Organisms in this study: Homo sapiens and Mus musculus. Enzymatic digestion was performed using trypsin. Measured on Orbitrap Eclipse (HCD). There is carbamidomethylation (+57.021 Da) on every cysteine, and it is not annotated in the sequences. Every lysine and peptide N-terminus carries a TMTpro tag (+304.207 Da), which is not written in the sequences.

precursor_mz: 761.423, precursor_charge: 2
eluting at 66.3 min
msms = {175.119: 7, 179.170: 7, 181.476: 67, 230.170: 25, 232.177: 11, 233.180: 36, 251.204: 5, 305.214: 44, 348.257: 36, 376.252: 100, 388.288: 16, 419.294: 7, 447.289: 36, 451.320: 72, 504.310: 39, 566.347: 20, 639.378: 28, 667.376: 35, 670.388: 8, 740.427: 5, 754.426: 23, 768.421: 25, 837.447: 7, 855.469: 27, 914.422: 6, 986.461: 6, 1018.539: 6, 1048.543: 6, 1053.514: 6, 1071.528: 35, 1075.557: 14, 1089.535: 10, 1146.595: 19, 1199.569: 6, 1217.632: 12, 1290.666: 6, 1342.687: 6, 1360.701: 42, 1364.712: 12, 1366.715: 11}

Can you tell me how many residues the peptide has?
9 amino acid residues.

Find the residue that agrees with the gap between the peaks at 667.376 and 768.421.
Spacing 101.045 -> threonine (T), residue mass 101.048.

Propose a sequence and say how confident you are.
AAGYTSTDK
Certainty: secure
Could also be: nothing close

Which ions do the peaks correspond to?
- 305.214: intact tag
- 348.257: a_1
- 376.252: b_1
- 419.294: a_2
- 447.289: b_2
- 451.320: y_1
- 504.310: b_3
- 566.347: y_2
- 639.378: a_4
- 667.376: b_4
- 740.427: a_5
- 754.426: y_4
- 768.421: b_5
- 837.447: b_6-H2O
- 1018.539: y_6
- 1053.514: b_8-H2O
- 1071.528: b_8
- 1075.557: y_7
- 1146.595: y_8

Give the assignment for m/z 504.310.
m/z 504.310 is labelled b_3, which refers to the first 3 residues (AAG), charge 1+.